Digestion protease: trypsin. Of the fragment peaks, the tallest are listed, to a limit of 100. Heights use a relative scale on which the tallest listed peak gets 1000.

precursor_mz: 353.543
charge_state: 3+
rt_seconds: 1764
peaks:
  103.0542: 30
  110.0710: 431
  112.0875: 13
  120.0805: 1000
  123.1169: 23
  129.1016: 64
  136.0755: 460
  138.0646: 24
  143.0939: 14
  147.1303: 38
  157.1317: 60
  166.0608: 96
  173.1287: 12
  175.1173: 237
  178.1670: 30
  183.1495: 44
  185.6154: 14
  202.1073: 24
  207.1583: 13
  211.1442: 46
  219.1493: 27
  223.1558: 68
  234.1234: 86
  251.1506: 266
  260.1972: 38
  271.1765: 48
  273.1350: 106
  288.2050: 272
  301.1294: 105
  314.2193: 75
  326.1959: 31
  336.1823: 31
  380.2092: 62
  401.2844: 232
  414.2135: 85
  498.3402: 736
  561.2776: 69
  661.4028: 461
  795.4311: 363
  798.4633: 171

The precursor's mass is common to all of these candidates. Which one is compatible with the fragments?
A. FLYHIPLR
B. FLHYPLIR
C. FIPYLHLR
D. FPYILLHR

B - FLHYPLIR.

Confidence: 0.99
Peak assignments:
120.08,immonium F
498.34,y4
661.40,y5
136.08,immonium Y
110.07,immonium H
288.21,y2
251.15,int LH
175.12,y1
401.28,y3
798.46,y6
273.14,int HY-CO
301.13,int HY
414.21,int LHY
561.28,b4
223.16,int LH-CO
380.21,b3-H2O
271.18,y2-NH3
211.14,int PL
183.15,int PL-CO
112.09,immonium R-NH3